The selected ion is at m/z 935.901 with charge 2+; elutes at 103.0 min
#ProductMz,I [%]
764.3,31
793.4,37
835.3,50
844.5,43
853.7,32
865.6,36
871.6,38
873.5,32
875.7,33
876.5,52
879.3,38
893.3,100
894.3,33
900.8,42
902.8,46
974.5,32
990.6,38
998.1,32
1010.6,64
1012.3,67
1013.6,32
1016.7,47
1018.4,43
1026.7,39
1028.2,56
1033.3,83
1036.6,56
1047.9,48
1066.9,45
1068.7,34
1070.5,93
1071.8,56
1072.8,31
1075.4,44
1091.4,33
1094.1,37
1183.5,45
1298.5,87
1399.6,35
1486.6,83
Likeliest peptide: DAVVSTDFC(cam)GDNHSSIF
Confidence: near certain, 99%
Theoretical neutral mass: 1869.7839 Da; Matched intensity: 21%; Cleavages seen: 7 of 16; Precursor neutral mass: 1869.787 Da; Order not shown by the fragments: D1-V3, G10-F17
What each peak is:
* 876.5 = y8
* 1036.6 = y9
* 1183.5 = y10
* 1298.5 = y11
* 1399.6 = y12
* 1486.6 = y13
* 793.4 = y14(2+)

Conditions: The sample was obtained from Schizosaccharomyces pombe OY26. Conditions of this sample: strain: oy26; material: whole cell lysate; extract: in-gel digest with AspN. Peptides were produced with Asp-N as the protease. Fragmentation was carried out by CID, with LTQ Orbitrap Elite as the instrument. Expect fragment mass errors of up to 0.5 m/z.